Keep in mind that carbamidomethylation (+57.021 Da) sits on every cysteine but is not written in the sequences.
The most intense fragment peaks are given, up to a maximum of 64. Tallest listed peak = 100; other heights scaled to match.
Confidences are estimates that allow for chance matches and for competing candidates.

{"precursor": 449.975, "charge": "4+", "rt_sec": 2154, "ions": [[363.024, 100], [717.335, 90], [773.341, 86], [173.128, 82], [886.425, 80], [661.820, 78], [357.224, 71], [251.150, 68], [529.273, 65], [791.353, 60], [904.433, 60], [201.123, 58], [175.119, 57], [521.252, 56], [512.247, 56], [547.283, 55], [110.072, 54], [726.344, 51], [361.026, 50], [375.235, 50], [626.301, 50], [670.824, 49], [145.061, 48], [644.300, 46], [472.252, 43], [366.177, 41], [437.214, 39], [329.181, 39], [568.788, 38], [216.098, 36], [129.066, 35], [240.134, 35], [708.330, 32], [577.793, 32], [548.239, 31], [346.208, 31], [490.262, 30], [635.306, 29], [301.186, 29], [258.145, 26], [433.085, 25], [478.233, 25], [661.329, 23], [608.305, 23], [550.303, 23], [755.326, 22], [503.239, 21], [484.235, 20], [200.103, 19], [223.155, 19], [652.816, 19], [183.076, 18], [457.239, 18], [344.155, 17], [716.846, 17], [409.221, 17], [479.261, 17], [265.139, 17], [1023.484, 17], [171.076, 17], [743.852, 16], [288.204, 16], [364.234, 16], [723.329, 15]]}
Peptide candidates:
- LSGAQADLHIEDGDSIR (confidence 99%)
Molecular formula: C74H121N23O29
Share of listed intensity explained: 75%
From protein: Persulfide dioxygenase ETHE1, mitochondrial (ETHE1, O95571)
Position in protein: 105-121
Taxon: Homo sapiens
Measured neutral mass: 1795.871 Da
Residues whose order the peaks leave open: L1-S2, E11-D12
Peak labels: y7-H2O 773.341; a2 173.128; y8-H2O 886.425; y12-H2O^2 661.820; y3-H2O 357.224; LH internal 251.150; y5-H2O 529.273; y7 791.353; y8 904.433; b2 201.123; y1 175.119; y9^2 521.252; y9-H2O^2 512.247; y5 547.283; H immonium 110.072; y13-NH3^2 726.344; y3 375.235; y11-H2O^2 626.301; y12^2 670.824; SG internal 145.061; y6-H2O 644.300; y4-H2O 472.252; DLH internal 366.177; ADLH internal 437.214; b4 329.181; y10-H2O^2 568.788; SGA internal 216.098; GA internal 129.066; b3-H2O 240.134; y10^2 577.793; y4 490.262; y11^2 635.306; a4 301.186; b3 258.145; AQ internal 200.103; LH-CO internal 223.155; b5 457.239; SGAQ internal 344.155; DLHI internal 479.261; y5-H2O^2 265.139; y9-H2O 1023.484; y2 288.204; LHI internal 364.234

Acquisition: Sample source (organism): Homo sapiens. Protease for the digest: trypsin. Ions fragmented via HCD.